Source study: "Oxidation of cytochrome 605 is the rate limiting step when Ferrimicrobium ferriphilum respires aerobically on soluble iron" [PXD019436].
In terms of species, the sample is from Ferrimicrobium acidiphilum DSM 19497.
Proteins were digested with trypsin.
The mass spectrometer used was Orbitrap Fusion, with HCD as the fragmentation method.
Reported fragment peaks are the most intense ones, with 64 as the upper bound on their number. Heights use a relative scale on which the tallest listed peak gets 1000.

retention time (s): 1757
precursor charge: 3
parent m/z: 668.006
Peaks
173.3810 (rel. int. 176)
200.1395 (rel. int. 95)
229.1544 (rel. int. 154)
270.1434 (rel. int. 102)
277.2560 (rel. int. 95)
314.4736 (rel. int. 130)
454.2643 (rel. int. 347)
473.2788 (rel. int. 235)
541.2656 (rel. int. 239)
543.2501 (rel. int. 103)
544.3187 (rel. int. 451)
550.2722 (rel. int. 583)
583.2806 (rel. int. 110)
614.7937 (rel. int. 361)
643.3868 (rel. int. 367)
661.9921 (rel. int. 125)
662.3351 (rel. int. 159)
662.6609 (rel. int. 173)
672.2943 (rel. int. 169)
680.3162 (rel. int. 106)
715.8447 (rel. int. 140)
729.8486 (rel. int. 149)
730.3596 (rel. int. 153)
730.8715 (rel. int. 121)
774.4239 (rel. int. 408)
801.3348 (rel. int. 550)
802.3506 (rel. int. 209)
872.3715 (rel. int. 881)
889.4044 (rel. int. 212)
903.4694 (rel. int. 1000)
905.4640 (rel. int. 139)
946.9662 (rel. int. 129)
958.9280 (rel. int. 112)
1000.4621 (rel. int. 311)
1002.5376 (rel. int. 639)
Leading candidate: VRDGDEEAKVEMVAANLR (99%)
Protein match: RNA polymerase sigma factor SigA (sigA, A0A0D8FTL8)
Location: 63-80
Organism: Ferrimicrobium acidiphilum
Matched peaks: internal AK at 200.1395, y4 at 473.2788, b10-H2O²⁺ at 541.2656, b5 at 543.2501, y5 at 544.3187, b10²⁺ at 550.2722, b11²⁺ at 614.7937, y6 at 643.3868, precursor-H2O³⁺ at 661.9921, precursor-NH3³⁺ at 662.3351, b6 at 672.2943, b12²⁺ at 680.3162, b13²⁺ at 729.8486, y7 at 774.4239, b7 at 801.3348, b8 at 872.3715, y8 at 903.4694, b9 at 1000.4621, y9 at 1002.5376